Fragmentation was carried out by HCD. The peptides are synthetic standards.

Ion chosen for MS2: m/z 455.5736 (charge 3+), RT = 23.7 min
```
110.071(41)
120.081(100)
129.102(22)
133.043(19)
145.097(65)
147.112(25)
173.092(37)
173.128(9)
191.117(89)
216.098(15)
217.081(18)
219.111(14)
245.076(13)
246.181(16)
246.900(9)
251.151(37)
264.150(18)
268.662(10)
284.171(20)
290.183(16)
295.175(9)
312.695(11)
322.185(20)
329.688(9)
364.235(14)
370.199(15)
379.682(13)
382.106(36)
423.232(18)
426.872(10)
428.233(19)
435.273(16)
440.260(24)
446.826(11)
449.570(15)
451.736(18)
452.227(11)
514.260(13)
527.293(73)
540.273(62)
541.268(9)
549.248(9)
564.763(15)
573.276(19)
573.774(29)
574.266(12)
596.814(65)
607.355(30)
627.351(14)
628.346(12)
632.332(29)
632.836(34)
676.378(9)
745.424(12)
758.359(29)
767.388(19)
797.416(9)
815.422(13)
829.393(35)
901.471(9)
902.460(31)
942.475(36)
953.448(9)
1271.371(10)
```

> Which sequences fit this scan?
TALHLAC[+57.0215]ASGHVK
Estimated confidence: secure

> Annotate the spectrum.
| m/z | ion |
|---|---|
| 110.071 | imm(H) |
| 129.102 | y1-H2O |
| 133.043 | imm(C(cam)) |
| 145.097 | a2 |
| 147.112 | y1 |
| 173.092 | b2 |
| 216.098 | int. ASG |
| 246.181 | y2 |
| 251.151 | int. LH |
| 264.150 | y5++ |
| 268.662 | b5++ |
| 295.175 | b6-H2O++ |
| 322.185 | int. ALH |
| 364.235 | int. LHL |
| 379.682 | y7++ |
| 423.232 | b4 |
| 435.273 | int. ALHL |
| 440.260 | y4 |
| 449.570 | parent-H2O+++ |
| 527.293 | y5 |
| 540.273 | y10++ |
| 596.814 | y11++ |
| 607.355 | b6 |
| 632.332 | y12++ |
| 632.836 | y12++ 13C |
| 758.359 | y7 |
| 767.388 | b7 |
| 829.393 | y8 |
| 942.475 | y9 |

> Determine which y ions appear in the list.
y1, y2, y4, y5, y7, y8, y9, y10, y11 and y12.

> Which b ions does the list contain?
b2, b4, b5, b6 and b7.

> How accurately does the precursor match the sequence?
Theoretical m/z 455.5750; mass error -3.0 ppm.

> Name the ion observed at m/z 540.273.
The signal at m/z 540.273 is annotated y10++: the last 10 residues (HLACASGHVK), charge 2+.